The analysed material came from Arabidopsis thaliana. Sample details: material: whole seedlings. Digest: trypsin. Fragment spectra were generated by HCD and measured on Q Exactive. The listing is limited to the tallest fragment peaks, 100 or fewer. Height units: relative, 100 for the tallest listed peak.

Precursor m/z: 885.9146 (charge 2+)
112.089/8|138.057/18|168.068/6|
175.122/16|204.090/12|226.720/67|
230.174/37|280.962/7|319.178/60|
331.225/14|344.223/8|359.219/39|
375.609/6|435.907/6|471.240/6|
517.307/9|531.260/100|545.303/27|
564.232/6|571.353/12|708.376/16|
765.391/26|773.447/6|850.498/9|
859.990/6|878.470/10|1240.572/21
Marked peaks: y1 +R = 175.12, y3 +SG = 319.18, y5 +PD = 531.26, b1 +(tmt)-E = 359.22, b2 +W = 545.30, b4 +YG = 765.39, b5 +I = 878.47, b8 +SC(cam)D = 1240.57, a1 = 331.23, a2 = 517.31, imm R-NH3 = 112.09, cleaved tag = 230.17
Peptide matches:
- (tmt)-EWYGISC(cam)DPDSGR | very high
Modifications: a TMT 6/10/11-plex tag on the N-terminus and carbamidomethylation on C7 | Formula: C73[13C]4H112N19[15N]O26S | Calculated monoisotopic mass: 1769.7882 Da | Mass error: +14.9 ppm | Backbone bonds with an ion: 7 of 12 | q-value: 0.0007 | Order taken from the database: Y3-G4, S6-D8, P9-D10, S11-G12